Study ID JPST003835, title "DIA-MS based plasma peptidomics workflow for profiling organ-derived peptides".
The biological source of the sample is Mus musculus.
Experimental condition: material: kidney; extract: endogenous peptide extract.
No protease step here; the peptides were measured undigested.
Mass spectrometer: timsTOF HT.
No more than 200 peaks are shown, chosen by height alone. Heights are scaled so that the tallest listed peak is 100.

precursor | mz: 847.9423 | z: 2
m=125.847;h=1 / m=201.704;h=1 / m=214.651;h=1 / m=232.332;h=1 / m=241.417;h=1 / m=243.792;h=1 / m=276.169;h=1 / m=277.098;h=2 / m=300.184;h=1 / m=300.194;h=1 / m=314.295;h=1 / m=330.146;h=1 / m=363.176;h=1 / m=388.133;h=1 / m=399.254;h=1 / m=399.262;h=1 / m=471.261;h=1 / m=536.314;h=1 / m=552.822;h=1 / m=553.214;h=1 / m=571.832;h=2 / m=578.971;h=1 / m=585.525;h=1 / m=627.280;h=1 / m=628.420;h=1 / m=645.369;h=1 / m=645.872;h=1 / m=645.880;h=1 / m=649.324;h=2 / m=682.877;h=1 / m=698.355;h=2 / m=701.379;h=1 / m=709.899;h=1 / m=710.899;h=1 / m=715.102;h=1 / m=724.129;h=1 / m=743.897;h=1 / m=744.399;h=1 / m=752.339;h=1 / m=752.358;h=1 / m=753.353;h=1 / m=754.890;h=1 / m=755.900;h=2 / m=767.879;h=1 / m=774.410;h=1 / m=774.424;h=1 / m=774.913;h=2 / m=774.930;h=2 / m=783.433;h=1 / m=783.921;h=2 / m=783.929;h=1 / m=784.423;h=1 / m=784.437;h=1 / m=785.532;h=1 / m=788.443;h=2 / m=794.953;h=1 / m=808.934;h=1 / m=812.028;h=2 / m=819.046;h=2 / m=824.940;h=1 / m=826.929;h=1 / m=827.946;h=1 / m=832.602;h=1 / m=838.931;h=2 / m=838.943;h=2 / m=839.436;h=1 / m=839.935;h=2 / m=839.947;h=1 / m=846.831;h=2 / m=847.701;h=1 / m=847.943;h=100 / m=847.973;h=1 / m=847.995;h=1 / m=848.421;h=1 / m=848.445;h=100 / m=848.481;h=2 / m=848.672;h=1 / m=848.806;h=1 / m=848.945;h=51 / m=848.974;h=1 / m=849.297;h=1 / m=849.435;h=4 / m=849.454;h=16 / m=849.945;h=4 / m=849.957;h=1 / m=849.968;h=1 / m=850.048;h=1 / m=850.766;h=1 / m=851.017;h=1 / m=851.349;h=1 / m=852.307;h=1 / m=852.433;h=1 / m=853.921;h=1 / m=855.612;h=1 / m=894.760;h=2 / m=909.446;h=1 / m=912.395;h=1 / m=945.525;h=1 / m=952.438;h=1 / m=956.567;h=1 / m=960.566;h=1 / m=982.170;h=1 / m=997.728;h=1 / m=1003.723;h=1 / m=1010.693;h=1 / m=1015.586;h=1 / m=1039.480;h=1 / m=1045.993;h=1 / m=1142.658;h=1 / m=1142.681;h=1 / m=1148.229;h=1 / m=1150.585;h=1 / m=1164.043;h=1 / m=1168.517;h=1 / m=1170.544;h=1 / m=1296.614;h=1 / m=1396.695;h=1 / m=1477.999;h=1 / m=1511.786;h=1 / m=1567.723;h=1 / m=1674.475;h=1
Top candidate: SVLVKEMRKAFEEE
How sure: 99%
Formula: C74H123N19O24S | Mass error: -0.5 ppm | Intensity explained: 5% | Bonds covered: 11 of 13 | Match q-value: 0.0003 | From protein: Chitinase-like protein 3 (Chil3, O35744) | Precursor neutral mass: 1693.870 Da | Residues whose order the peaks leave open: S1-V2, M7-R8
Peak assignments:
* 277.098 = y_2
* 553.214 = y_4
* 752.339 = y_6
* 1039.480 = y_8
* 1168.517 = y_9
* 1296.614 = y_10
* 698.355 = y_11++
* 754.890 = y_12++
* 300.194 = b_3
* 399.262 = b_4
* 536.314 = b_9++
* 1142.681 = b_10
* 571.832 = b_10++
* 645.369 = b_11++
* 709.899 = b_12++
* 774.410 = b_13++
* 388.133 = y_3-H2O
* 701.379 = b_12-NH3++
* 838.943 = parent-H2O++
* 645.872 = b_11++ isotope